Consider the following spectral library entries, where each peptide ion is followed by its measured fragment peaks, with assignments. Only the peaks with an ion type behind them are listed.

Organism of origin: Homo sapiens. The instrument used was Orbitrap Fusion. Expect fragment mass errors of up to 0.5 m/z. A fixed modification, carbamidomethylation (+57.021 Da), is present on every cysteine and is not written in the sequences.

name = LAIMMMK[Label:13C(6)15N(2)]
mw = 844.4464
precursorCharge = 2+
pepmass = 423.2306
         mz  norm. int.  assignment
===================================
     185.10         100          b2
     157.06          96          a2
     286.14          63          y2
     155.09          61          y1
     137.09          54       y1-18
     417.18          50          y3
     548.22          43          y4
     104.10          27  immonium M
     732.38          25          y6
     661.34          22          y5
     167.08          20       b2-18
     298.16          19          b3
     268.13          16       y2-18
Probability correct: 99%

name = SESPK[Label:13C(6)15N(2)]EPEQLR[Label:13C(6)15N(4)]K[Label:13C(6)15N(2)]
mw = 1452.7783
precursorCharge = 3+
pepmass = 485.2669
         mz  norm. int.  assignment
===================================
     788.42         100          y6
     189.04          74          a2
     217.09          49          b2
     137.11          42       y1-18
     917.49          38          y7
     789.44          34      y6 M+1
     450.25          24 y7-18^2 or y11-18^3
     562.36          21          y4
     575.75          21        y9^2
     619.40          17       y10^2
    1053.59          17          y8
     918.48          17      y7 M+1
     394.65          16        y6^2
     321.27          15          y2
     527.37          14        y8^2
     691.43          14          y5
     899.44          11       y7-18
     434.31          11          y3
     770.40          11       y6-18
     303.17          10       y2-18
     199.09          10       b2-18
     673.47           7       y5-18
     459.32           7        y7^2
     563.34           7      y4 M+1
    1054.58           6      y8 M+1
     900.40           5   y7-18 M+1
     666.39           5          b6
Probability correct: 99%

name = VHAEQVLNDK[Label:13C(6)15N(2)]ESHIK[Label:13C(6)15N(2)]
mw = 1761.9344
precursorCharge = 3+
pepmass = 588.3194
         mz  norm. int.  assignment
===================================
     237.09         100          b2
     555.45          59       y14^3
     565.25          49          b5
     986.43          45          y8
     209.09          44          a2
     155.10          36          y1
     664.34          33          b6
     764.15          28       y13^2
    1099.60          28          y9
     308.18          23          b3
     832.33          22       y14^2
     621.32          22          y5
     872.48          21          y7
     492.30          21          y4
     566.28          21      b5 M+1
     268.19          20          y2
     987.44          19      y8 M+1
     757.39          19          y6
    1100.55          17      y9 M+1
     665.31          16      b6 M+1
     969.45          16       y8-17
     405.24          12          y3
Probability correct: 99%